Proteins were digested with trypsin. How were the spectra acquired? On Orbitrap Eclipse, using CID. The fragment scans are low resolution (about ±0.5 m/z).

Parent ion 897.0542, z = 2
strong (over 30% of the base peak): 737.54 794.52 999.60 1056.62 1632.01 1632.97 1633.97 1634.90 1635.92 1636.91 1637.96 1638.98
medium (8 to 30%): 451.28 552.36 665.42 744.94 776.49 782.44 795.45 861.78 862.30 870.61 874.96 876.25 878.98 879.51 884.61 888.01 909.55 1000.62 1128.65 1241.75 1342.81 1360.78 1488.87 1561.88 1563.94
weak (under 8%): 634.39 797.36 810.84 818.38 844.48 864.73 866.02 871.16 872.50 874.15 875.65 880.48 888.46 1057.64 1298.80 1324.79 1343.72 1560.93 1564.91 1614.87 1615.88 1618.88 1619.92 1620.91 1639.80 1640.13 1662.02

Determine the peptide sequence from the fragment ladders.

The 2+ precursor ion, m/z 897.0542, has neutral mass 1792.094 Da.

In the y series, reading runs from the C-terminus and begins at water plus a proton (19.018):
y1 451.28: +432.26 = K(+304.21)
y2 552.36: +101.08 = T
y3 665.42: +113.06 = L/I
y4 794.52: +129.10 = E
y5 909.55: +115.03 = D
y6 1056.62: +147.07 = F
Delta (MH+ - last y): 736.48 = K(+304.21) with the terminal +304.21

The b series is read from the N-terminus and starts from a proton (1.007):
b1 737.54: +736.53 = K(+304.21) with the terminal +304.21
b2 884.61: +147.07 = F
b3 999.60: +114.99 = D
b4 1128.65: +129.05 = E
b5 1241.75: +113.10 = L/I
b6 1342.81: +101.06 = T
The whole peptide (MH+ - H2O) lies 432.28 above the last b ion, matching K(+304.21)

The peptide comes out as [+304.2071]-K[+304.2071]FDELTK[+304.2071], calculated mass 1792.092 Da. The ladders do not distinguish L from I.

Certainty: firm
Interpreted peaks: 451.28 (y1+), 552.36 (y2+), 665.42 (y3+), 794.52 (y4+), 909.55 (y5+), 1056.62 (y6+), 737.54 (b1+), 884.61 (b2+), 999.60 (b3+), 1128.65 (b4+), 1241.75 (b5+), 1342.81 (b6+), 776.49 (y4-H2O+), 1324.79 (b6-H2O+), 888.01 (p-H2O++), 795.45 (y4+ 13C), 1000.62 (b3+ 13C), 1057.64 (y6+ 13C), 1343.72 (b6+ 13C)